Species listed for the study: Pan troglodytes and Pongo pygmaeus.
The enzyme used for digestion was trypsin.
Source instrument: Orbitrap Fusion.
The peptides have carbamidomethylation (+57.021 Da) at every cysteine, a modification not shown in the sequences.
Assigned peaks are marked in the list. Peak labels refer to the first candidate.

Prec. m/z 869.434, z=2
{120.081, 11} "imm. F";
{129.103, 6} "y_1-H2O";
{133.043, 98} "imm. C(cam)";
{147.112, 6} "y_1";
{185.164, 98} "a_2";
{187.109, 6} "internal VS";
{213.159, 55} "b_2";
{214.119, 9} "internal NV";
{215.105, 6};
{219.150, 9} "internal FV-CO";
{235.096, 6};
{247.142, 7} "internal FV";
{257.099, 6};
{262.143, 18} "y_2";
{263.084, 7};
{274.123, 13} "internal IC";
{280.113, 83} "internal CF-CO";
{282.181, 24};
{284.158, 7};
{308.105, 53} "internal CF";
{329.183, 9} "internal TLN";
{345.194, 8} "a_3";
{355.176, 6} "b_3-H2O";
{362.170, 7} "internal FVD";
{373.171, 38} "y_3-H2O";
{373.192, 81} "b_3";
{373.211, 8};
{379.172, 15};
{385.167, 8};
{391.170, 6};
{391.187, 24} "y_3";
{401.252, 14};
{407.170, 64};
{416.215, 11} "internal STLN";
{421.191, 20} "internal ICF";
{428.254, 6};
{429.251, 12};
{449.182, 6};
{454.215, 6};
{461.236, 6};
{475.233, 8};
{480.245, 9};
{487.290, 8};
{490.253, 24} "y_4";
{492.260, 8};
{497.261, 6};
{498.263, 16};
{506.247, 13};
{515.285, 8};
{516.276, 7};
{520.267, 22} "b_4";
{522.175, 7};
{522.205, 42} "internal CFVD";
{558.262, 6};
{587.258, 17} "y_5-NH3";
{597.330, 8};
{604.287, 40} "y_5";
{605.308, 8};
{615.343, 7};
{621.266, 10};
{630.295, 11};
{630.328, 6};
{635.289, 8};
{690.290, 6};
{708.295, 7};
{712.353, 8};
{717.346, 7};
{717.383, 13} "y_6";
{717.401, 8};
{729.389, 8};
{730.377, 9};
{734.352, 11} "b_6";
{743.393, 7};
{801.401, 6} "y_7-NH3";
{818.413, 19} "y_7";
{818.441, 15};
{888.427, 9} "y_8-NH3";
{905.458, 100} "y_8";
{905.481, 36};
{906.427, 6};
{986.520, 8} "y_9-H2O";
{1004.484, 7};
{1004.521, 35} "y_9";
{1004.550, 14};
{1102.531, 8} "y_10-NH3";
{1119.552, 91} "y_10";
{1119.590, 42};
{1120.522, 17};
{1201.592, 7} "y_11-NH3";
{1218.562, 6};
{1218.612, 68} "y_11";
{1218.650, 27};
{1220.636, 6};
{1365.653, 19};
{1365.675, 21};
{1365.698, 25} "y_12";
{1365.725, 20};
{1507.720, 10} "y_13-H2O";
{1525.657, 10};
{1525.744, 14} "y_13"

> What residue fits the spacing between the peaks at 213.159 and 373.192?
The two peaks differ by 160.033; this matches cysteine (C) with carbamidomethylation, residue mass 160.031.

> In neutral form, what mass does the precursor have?
The calculation (m/z − 1.00728) × 2 returns 1736.853 Da.

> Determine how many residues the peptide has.
The peptide has 15 residues.

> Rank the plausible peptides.
VICFVDVSTLNVEDK [99%]

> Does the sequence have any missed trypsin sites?
No.

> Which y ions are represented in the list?
y1, y2, y3, y4, y5, y6, y7, y8, y9, y10, y11, y12 and y13.

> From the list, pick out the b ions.
b2, b3, b4 and b6.

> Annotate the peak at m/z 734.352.
The m/z 734.352 peak is b_6, meaning the first 6 residues (VICFVD), charge 1+.